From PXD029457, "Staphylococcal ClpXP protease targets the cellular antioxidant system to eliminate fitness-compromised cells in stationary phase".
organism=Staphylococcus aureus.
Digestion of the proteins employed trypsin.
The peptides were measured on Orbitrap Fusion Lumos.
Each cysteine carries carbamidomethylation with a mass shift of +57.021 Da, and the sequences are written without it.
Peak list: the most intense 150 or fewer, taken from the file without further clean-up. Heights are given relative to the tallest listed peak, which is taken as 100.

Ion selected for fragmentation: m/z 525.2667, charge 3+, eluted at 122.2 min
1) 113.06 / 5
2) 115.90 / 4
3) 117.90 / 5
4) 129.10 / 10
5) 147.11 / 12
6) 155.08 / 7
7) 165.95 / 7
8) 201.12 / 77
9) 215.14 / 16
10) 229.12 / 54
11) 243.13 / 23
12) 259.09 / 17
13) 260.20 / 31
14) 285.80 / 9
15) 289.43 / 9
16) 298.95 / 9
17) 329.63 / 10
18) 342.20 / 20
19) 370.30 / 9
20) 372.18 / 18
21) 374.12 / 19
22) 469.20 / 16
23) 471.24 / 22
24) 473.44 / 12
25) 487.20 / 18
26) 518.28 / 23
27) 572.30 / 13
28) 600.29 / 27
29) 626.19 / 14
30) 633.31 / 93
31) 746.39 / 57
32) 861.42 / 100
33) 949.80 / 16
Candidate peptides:
1) DLLEEIDLDEELK - 99%
Calculated monoisotopic mass: 1572.7770 Da; Error: +0.8 ppm; Share of listed intensity explained: 82%; Backbone bonds with an ion: 10 of 12; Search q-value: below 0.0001; Neutral mass: 1572.778 Da; Order not fixed by the main ion series: D1-L2
Labelled peaks: y_7 861.42; y_5 633.31; a_2 201.12; y_6 746.39; b_2 229.12; y_2 260.20; b_5 600.29; internal LE 243.13; y_4 518.28; b_4 471.24; b_3 342.20; internal DEE 374.12; internal LEE 372.18; internal EEID 487.20; internal EE 259.09; internal LE-CO 215.14; y_1 147.11; y_1-H2O 129.10